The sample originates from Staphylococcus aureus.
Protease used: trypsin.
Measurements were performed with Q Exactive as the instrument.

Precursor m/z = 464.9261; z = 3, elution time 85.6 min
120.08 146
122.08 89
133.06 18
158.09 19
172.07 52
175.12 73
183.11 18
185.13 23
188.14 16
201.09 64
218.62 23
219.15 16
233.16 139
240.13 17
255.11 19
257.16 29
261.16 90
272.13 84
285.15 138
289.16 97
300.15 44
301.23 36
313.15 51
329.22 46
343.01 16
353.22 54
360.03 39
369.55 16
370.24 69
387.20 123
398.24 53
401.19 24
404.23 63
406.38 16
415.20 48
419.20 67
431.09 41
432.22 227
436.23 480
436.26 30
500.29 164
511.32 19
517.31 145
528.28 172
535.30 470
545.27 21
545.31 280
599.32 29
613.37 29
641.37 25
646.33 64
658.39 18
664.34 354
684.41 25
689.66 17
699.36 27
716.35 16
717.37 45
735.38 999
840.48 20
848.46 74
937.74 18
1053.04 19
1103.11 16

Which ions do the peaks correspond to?
175.12: y1; 289.16: y2; 436.23: y3; 218.62: y3(2+); 535.30: y4; 664.34: y5; 735.38: y6; 848.46: y7; 261.16: b2; 432.22: b4; 545.31: b5; 658.39: b6; 158.09: y1-17; 272.13: y2-17; 419.20: y3-17; 646.33: y5-18; 717.37: y6-18; 415.20: b4-17; 528.28: b5-17; 641.37: b6-17; 233.16: a2; 404.23: a4; 517.31: a5; 172.07: int(GN); 185.13: int(IA); 201.09: int(AE); 285.15: int(LGN); 300.15: int(AEV); 398.24: int(LGNI); 120.08: F immonium

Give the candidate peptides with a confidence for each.
FLGNIIAEVFNR (99%)

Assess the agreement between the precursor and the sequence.
Theory gives m/z 464.9260; the error is then +0.2 ppm.

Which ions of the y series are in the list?
y1, y2, y3, y4, y5, y6 and y7.

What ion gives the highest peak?
The peak at m/z 735.38 is the ion y6, which here means the last 6 residues (AEVFNR), charge 1+.

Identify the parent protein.
DNA-directed RNA polymerase subunit beta' (rpoC, P0C1T4), residues 623 to 634 (not unique: other genes encoding it, 1).